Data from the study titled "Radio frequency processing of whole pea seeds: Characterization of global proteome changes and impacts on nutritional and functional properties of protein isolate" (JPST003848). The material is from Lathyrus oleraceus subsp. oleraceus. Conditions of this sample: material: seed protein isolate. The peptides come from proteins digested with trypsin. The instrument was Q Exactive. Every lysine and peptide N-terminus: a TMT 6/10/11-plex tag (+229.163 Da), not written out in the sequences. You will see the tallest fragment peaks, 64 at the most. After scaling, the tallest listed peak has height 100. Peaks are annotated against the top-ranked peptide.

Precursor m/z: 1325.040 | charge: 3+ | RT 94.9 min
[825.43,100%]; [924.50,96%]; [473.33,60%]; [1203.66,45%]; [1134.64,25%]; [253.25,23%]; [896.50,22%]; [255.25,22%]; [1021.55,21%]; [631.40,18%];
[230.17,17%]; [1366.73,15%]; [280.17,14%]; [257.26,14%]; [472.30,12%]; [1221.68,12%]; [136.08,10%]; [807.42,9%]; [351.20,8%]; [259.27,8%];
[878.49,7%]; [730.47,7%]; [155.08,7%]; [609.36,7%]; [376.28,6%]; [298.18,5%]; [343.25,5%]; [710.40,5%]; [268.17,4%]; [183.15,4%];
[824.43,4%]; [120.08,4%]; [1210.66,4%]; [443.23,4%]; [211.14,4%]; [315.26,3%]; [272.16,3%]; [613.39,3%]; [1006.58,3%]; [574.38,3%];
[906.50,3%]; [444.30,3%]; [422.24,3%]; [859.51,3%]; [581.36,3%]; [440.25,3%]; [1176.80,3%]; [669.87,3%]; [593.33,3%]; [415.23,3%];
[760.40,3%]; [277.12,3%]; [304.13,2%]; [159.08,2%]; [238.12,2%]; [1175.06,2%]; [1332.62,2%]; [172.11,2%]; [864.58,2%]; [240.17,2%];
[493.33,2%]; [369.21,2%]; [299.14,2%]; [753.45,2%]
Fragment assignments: 376.28 [y1 +K] | 473.33 [y2 +P] | 574.38 [y3 +T] | 631.40 [y4 +G] | 730.47 [y5 +V] | 859.51 [y6 +E] | 1006.58 [y7 +F] | 1210.66 [y9 +GF] | 343.25 [b1 +I] | 472.30 [b2 +E] | 609.36 [b3 +H] | 710.40 [b4 +T] | 825.43 [b5 +D] | 924.50 [b6 +V] | 1021.55 [b7 +P] | 1134.64 [b8 +L] | 1221.68 [b9 +S] | 613.39 [y4-H2O] | 807.42 [b5-H2O] | 906.50 [b6-H2O] | 1203.66 [b9-H2O] | 1366.73 [b10-H2O] | 315.26 [a1] | 444.30 [a2] | 581.36 [a3] | 896.50 [a6] | 155.08 [PG internal] | 159.08 [TG internal] | 183.15 [PL-CO internal] | 211.14 [PL internal] | 268.17 [PGL internal] | 272.16 [TGI internal] | 277.12 [FE internal] | 280.17 [PLS-H2O internal] | 298.18 [PLS internal] | 369.21 [LGTP internal] | 440.25 [PGLTA internal] | 120.08 [immonium F] | 136.08 [immonium Y] | 230.17 [whole tag]
Call: IEHTDVPLSYYTGILGTPGLTAYAGFFEVGTPK - 0.99
Calculated mass: 3972.0967 Da
Share of listed intensity explained: 82%
Bond coverage: 17 of 32
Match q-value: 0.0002
Protein match: Enoyl reductase (ER) domain-containing protein (KIW84_046206, A0A9D4XLA9)
Order taken from the database: Y10-A24, G25-F26